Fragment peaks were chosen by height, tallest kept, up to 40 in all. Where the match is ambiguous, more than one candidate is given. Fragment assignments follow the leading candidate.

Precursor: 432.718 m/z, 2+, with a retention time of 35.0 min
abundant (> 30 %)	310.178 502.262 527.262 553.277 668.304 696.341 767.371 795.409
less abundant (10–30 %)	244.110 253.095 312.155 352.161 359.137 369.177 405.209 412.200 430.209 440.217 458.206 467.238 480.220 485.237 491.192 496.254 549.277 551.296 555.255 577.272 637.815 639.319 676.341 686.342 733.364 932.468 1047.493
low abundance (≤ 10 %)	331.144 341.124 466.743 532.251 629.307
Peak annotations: 310.18 = y2 | 496.25 = y3 | 553.28 = y4 | 668.30 = y5 | 767.37 = y6 | 312.16 = b3 | 369.18 = b4 | 555.26 = b5 | 527.26 = a5 | 359.14 = internal-DGW | 458.21 = internal-VDGW
Possible sequences:
* PVDGWYK [99%]
PTMs: none | Calculated monoisotopic mass: 863.4178 Da | Intensity explained: 40% | Source protein: Protein kinase C gamma type (PRKCG, P05129) | Residues: 270-276 | Species: Homo sapiens | Specificity: one end was not made by the enzyme | Order not fixed by the main ion series: Y6-K7

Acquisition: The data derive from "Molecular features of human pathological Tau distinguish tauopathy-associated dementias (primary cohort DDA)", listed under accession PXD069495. The sample is from Homo sapiens. enzyme=trypsin. These spectra were measured on timsTOF Pro.